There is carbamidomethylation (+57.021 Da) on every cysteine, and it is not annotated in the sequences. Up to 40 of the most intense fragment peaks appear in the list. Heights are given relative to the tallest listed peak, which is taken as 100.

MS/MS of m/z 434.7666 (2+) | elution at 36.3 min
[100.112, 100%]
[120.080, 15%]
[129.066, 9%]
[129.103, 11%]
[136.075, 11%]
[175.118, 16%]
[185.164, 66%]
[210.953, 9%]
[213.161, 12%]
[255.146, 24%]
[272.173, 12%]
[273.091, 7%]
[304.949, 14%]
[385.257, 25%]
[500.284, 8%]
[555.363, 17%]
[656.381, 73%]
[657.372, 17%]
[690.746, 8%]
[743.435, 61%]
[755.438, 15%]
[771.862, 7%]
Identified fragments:
mz,ion
175.118,y1 +R
272.173,y2 +P
385.257,y3 +L
500.284,y4 +D
656.381,y6 +GV
755.438,y7 +V
213.161,b2 +LV
255.146,y2-NH3
185.164,a2
Proposed sequence: LVGVDLPR
Reliability: near certain
Mods: none
Elemental formula: C39H69N11O11
Theoretical neutral mass: 867.5178 Da
Bond coverage: 6 of 7
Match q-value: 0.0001
Protein match: Small ribosomal subunit protein uS13 (rpsM, P9WH61)
Species: Mycobacterium tuberculosis
Measured neutral mass: 867.519 Da
Order taken from the database: G3-V4

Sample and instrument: Taxonomy: Mycobacterium tuberculosis. Sample details: material: cells; medium: Middlebrook 7H9 with OADC; extract: whole-cell lysate, in-gel trypsin digest. The proteins had been digested by trypsin. The peptides were measured on Q Exactive.